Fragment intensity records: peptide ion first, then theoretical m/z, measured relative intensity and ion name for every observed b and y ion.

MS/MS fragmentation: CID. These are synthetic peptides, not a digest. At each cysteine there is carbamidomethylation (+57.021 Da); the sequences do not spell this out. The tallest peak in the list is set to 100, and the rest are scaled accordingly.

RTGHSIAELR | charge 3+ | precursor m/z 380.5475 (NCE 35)
* [129.582,1] b2 2+
* [144.605,1] y2 2+
* [158.092,1] b3 2+
* [175.119,4] y1
* [209.126,1] y3 2+
* [226.622,27] b4 2+
* [244.645,1] y4 2+
* [258.156,1] b2
* [270.138,38] b5 2+
* [288.203,77] y2
* [301.187,2] y5 2+
* [315.178,8] b3
* [326.680,16] b6 2+
* [344.703,5] y6 2+
* [362.198,32] b7 2+
* [413.233,5] y7 2+
* [426.720,47] b8 2+
* [441.743,1] y8 2+
* [452.236,29] b4
* [483.262,4] b9 2+
* [488.283,100] y4
* [492.267,2] y9 2+
* [539.268,10] b5
* [601.367,19] y5
* [652.353,2] b6
* [688.399,13] y6
* [723.390,1] b7
* [825.458,1] y7
* [852.432,1] b8
* [882.479,1] y8
* [965.516,1] b9

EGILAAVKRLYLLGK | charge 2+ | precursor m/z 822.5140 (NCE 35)
* [300.155,14] b3
* [317.218,31] y3
* [413.239,8] b4
* [430.302,29] y4
* [469.793,2] b9 2+
* [484.277,10] b5
* [526.335,5] b10 2+
* [545.361,4] y9 2+
* [555.314,17] b6
* [580.879,14] y10 2+
* [593.366,29] y5
* [607.866,10] b11 2+
* [616.398,24] y11 2+
* [654.382,15] b7
* [664.408,23] b12 2+
* [672.940,65] y12 2+
* [706.450,49] y6
* [720.951,65] b13 2+
* [729.482,13] y13 2+
* [749.461,90] b14 2+
* [782.477,6] b8
* [862.551,81] y7
* [938.578,30] b9
* [990.646,91] y8
* [1051.662,37] b10
* [1089.714,67] y9
* [1160.751,100] y10
* [1214.726,64] b11
* [1231.788,64] y11
* [1327.810,70] b12
* [1344.873,16] y12
* [1440.894,39] b13
* [1457.957,1] y13
* [1497.915,11] b14
* [1514.978,1] y14

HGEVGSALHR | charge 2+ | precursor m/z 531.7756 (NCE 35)
* [175.119,10] y1
* [195.088,35] b2
* [284.130,1] b6 2+
* [312.178,9] y2
* [320.680,2] y6 2+
* [324.130,32] b3
* [370.214,5] y7 2+
* [376.190,1] b8 2+
* [423.199,45] b4
* [425.262,9] y3
* [434.735,1] y8 2+
* [444.720,2] b9 2+
* [463.246,28] y9 2+
* [480.220,10] b5
* [496.299,10] y4
* [567.252,4] b6
* [583.331,14] y5
* [638.289,5] b7
* [640.353,100] y6
* [739.421,83] y7
* [751.373,11] b8
* [868.464,72] y8
* [888.432,23] b9
* [925.485,81] y9

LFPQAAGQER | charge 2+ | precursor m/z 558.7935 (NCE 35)
* [175.119,1] y1
* [261.160,2] b2
* [304.162,1] y2
* [316.162,1] y6 2+
* [358.213,1] b3
* [380.191,1] y7 2+
* [428.717,100] y8 2+
* [432.220,1] y3
* [486.271,1] b4
* [489.242,3] y4
* [502.251,1] y9 2+
* [628.345,2] b6
* [631.316,2] y6
* [685.367,1] b7
* [759.374,1] y7
* [813.425,1] b8
* [856.427,10] y8
* [942.468,1] b9
* [1003.496,1] y9

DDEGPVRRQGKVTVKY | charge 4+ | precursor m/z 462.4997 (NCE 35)
* [182.081,3] y1
* [205.126,1] y3 2+
* [231.061,8] b2
* [246.490,1] y6 3+
* [255.650,1] y4 2+
* [265.497,1] y7 3+
* [305.184,3] y5 2+
* [308.183,1] y8 3+
* [310.176,2] y2
* [360.104,2] b3
* [360.217,2] y9 3+
* [369.231,1] y6 2+
* [370.848,1] b10 3+
* [385.177,1] b7 2+
* [397.742,1] y7 2+
* [409.245,3] y3
* [412.251,1] y10 3+
* [413.546,1] b11 3+
* [417.125,2] b4
* [445.274,2] y11 3+
* [446.569,4] b12 3+
* [477.625,3] y12 3+
* [496.632,52] y13 3+
* [510.292,5] y4
* [513.274,1] b14 3+
* [539.646,100] y14 3+
* [539.822,100] y9 2+
* [555.973,21] b15 3+
* [577.988,12] y15 3+
* [609.361,1] y5
* [613.246,1] b6
* [617.873,1] y10 2+
* [619.815,8] b11 2+
* [667.407,1] y11 2+
* [669.350,1] b12 2+
* [715.933,1] y12 2+
* [719.873,1] b13 2+
* [737.456,1] y6
* [744.444,1] y13 2+
* [769.348,2] b7
* [769.408,2] b14 2+
* [794.477,1] y7
* [922.536,1] y8

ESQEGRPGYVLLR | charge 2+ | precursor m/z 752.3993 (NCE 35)
* [288.203,2] y2
* [345.140,2] b3
* [401.287,6] y3
* [409.250,2] y7 2+
* [421.194,1] b8 2+
* [474.183,2] b4
* [487.301,2] y8 2+
* [500.355,6] y4
* [502.725,1] b9 2+
* [515.811,56] y9 2+
* [531.205,2] b5
* [552.259,2] b10 2+
* [580.333,3] y10 2+
* [608.801,4] b11 2+
* [644.362,3] y11 2+
* [663.419,4] y5
* [687.878,73] y12 2+
* [720.440,11] y6
* [784.358,1] b7
* [817.493,100] y7
* [841.380,3] b8
* [973.594,1] y8
* [1004.443,4] b9
* [1030.616,1] y9
* [1103.512,10] b10
* [1159.658,1] y10
* [1216.596,10] b11
* [1329.680,24] b12

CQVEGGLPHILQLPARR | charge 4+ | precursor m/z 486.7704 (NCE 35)
* [166.114,1] y2 2+
* [167.108,1] y4 3+
* [175.119,2] y1
* [247.489,1] y6 3+
* [250.159,3] y4 2+
* [285.184,1] y7 3+
* [289.096,20] b2
* [306.701,1] y5 2+
* [322.878,2] y8 3+
* [331.220,1] y2
* [368.565,6] y9 3+
* [370.730,7] y6 2+
* [388.165,12] b3
* [400.916,100] y10 3+
* [402.257,4] y3
* [427.272,21] y7 2+
* [438.610,5] y11 3+
* [457.617,7] y12 3+
* [476.625,72] y13 3+
* [483.814,1] y8 2+
* [489.727,1] b9 2+
* [499.310,10] y4
* [517.208,4] b4
* [519.639,29] y14 3+
* [546.269,10] b10 2+
* [552.343,45] y9 2+
* [552.662,45] y15 3+
* [574.229,1] b5
* [590.654,3] b16 3+
* [595.348,2] y16 3+
* [602.811,2] b11 2+
* [612.394,1] y5
* [631.250,4] b6
* [657.412,3] y11 2+
* [666.840,2] b12 2+
* [685.923,4] y12 2+
* [714.433,63] y13 2+
* [723.382,1] b13 2+
* [740.453,1] y6
* [744.334,4] b7
* [778.955,13] y14 2+
* [807.427,1] b15 2+
* [841.387,1] b8
* [853.537,2] y7
* [885.478,1] b16 2+

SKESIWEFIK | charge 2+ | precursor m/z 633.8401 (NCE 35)
* [216.134,17] b2
* [260.197,2] y2
* [273.150,1] b5 2+
* [345.177,15] b3
* [361.697,1] y5 2+
* [366.190,1] b6 2+
* [407.265,13] y3
* [418.239,1] y6 2+
* [430.711,1] b7 2+
* [432.209,5] b4
* [504.245,1] b8 2+
* [536.308,10] y4
* [545.293,18] b5
* [560.787,1] b9 2+
* [590.324,9] y9 2+
* [722.387,46] y5
* [731.372,6] b6
* [835.471,14] y6
* [860.415,10] b7
* [922.503,58] y7
* [1007.483,9] b8
* [1051.546,100] y8
* [1120.567,22] b9

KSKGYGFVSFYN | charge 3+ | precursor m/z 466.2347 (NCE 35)
* [133.061,2] y1
* [201.129,1] b4 2+
* [216.134,1] b2
* [282.661,1] b5 2+
* [296.124,6] y2
* [311.171,1] b6 2+
* [344.229,3] b3
* [384.706,1] b7 2+
* [401.251,1] b4
* [434.240,6] b8 2+
* [443.193,5] y3
* [477.756,7] b9 2+
* [530.225,1] y4
* [551.290,33] b10 2+
* [564.314,1] b5
* [591.285,1] y10 2+
* [621.336,1] b6
* [629.293,1] y5
* [632.822,100] b11 2+
* [768.404,1] b7
* [776.361,1] y6
* [833.383,1] y7
* [867.472,1] b8
* [954.504,1] b9
* [1053.468,1] y9
* [1101.573,1] b10

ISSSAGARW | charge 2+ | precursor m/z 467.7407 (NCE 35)
* [201.123,34] b2
* [205.097,12] y1
* [245.132,1] y4 2+
* [280.651,1] y5 2+
* [288.155,1] b3
* [324.167,1] y6 2+
* [361.198,10] y2
* [365.696,6] b8 2+
* [367.683,12] y7 2+
* [375.187,4] b4
* [411.199,4] y8 2+
* [432.235,11] y3
* [446.225,32] b5
* [489.257,100] y4
* [503.246,2] b6
* [560.294,31] y5
* [574.283,3] b7
* [647.326,22] y6
* [730.384,37] b8
* [734.358,96] y7
* [821.390,21] y8

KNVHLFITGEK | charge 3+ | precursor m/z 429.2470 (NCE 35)
* [147.113,7] y1
* [167.092,1] y3 2+
* [217.616,8] y4 2+
* [240.140,11] b4 2+
* [243.145,1] b2
* [274.158,7] y5 2+
* [276.155,1] y2
* [296.682,23] b5 2+
* [333.177,14] y3
* [342.214,2] b3
* [347.692,31] y6 2+
* [370.216,41] b6 2+
* [404.234,53] y7 2+
* [434.225,35] y4
* [472.764,22] y8 2+
* [477.282,6] b8 2+
* [479.272,65] b4
* [505.793,6] b9 2+
* [522.298,18] y9 2+
* [547.309,100] y5
* [570.314,32] b10 2+
* [579.319,60] y10 2+
* [592.357,16] b5
* [694.377,77] y6
* [739.425,6] b6
* [807.461,12] y7
* [852.509,2] b7
* [944.520,3] y8
* [953.557,1] b8
* [1010.578,1] b9

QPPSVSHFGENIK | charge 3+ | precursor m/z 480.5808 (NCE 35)
* [130.602,1] y2 2+
* [147.113,1] y1
* [226.119,1] b2
* [252.145,1] y4 2+
* [260.197,1] y2
* [280.656,1] y5 2+
* [323.171,1] b3
* [354.190,1] y6 2+
* [367.185,1] b7 2+
* [374.240,1] y3
* [410.203,1] b4
* [422.719,5] y7 2+
* [466.235,55] y8 2+
* [469.230,20] b9 2+
* [503.282,1] y4
* [509.272,1] b5
* [515.769,9] y9 2+
* [533.751,1] b10 2+
* [559.285,16] y10 2+
* [560.304,11] y5
* [596.304,1] b6
* [607.812,100] y11 2+
* [647.315,2] b12 2+
* [656.338,1] y12 2+
* [707.372,10] y6
* [733.363,1] b7
* [844.431,1] y7
* [931.463,1] y8
* [1030.532,1] y9
* [1066.495,1] b10
* [1117.564,1] y10
* [1180.538,1] b11

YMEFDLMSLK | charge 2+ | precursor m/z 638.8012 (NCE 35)
* [260.197,1] y2
* [295.111,18] b2
* [296.180,3] y5 2+
* [347.229,10] y3
* [424.154,12] b3
* [427.228,1] y7 2+
* [478.269,7] y4
* [491.749,1] y8 2+
* [557.270,3] y9 2+
* [571.222,4] b4
* [591.353,6] y5
* [686.249,3] b5
* [706.380,12] y6
* [799.333,4] b6
* [853.449,35] y7
* [930.374,8] b7
* [982.491,100] y8
* [1017.406,1] b8
* [1113.532,5] y9
* [1130.490,2] b9